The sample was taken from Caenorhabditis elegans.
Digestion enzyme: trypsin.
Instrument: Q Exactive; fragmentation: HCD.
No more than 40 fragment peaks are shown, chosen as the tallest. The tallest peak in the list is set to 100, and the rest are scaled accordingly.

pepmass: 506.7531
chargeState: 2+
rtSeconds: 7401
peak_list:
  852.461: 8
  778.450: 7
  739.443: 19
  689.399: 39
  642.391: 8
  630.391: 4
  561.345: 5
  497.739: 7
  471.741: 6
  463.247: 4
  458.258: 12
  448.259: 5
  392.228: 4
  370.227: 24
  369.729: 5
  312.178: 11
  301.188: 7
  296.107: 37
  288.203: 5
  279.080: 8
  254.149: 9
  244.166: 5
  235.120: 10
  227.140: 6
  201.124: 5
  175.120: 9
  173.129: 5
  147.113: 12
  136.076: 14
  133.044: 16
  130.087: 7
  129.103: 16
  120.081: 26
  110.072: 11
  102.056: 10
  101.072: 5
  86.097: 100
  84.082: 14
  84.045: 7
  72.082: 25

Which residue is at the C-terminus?
Lysine, symbol K.

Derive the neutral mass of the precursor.
Mass (neutral) 1011.492 Da, computed as (m/z − 1.00728) × 2.

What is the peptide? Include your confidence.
{"C(cam)YGALFGPK": "99%"}

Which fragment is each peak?
147.11 = y1+ +K, 244.17 = y2+ +P, 301.19 = y3+ +G, 448.26 = y4+ +F, 561.35 = y5+ +L, 689.40 = y7+ +GA, 852.46 = y8+ +Y, 129.10 = y1-H2O+, 130.09 = y1-NH3+, 227.14 = y2-NH3+, 133.04 = a1+, 296.11 = a2+, 497.74 = parent-H2O++, 84.08 = K-NH3 immonium, 86.10 = L/I immonium, 120.08 = F immonium, 136.08 = Y immonium

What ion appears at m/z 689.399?
At m/z 689.399 the ion is y7+, which denotes the last 7 residues (GALFGPK), charge 1+.

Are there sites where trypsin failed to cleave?
No, none.